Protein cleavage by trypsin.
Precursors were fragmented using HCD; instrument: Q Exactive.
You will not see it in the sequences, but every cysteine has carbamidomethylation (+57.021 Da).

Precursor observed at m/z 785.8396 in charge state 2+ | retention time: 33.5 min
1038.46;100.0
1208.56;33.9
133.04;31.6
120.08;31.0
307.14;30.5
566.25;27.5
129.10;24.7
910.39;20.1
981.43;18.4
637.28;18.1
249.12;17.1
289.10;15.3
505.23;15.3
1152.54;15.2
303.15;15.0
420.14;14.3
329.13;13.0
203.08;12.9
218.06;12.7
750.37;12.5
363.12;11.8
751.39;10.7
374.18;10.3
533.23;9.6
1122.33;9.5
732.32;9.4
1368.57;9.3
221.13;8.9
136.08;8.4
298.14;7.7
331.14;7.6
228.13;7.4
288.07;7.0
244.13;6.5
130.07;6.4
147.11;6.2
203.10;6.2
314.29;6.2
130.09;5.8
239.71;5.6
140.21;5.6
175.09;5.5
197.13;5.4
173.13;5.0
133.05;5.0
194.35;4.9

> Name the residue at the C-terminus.
Lysine [K].

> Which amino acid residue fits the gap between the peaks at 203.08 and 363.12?
The residue mass of cysteine (C) with carbamidomethylation is 160.03, which matches the gap of 160.04.

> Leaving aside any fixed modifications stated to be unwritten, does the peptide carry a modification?
No modification to report.

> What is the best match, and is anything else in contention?
MACGIGACLACVCK (99%)

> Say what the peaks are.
{"y1-H2O": 129.10, "y1-NH3": 130.09, "immonium C(cam)": 133.04, "y1": 147.11, "a2": 175.09, "b2": 203.08, "int(CG)": 218.06, "int(GIG)": 228.13, "int(ACG)": 289.10, "y2": 307.14, "int(CGI)": 331.14, "b3": 363.12, "b4": 420.14, "a5": 505.23, "b5": 533.23, "y4": 566.25, "y5": 637.28, "y6": 750.37, "y7": 910.39, "y8": 981.43, "y9": 1038.46, "y11": 1208.56, "y12": 1368.57}

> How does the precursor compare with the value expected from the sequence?
Computed m/z 785.8370, giving +3.3 ppm error.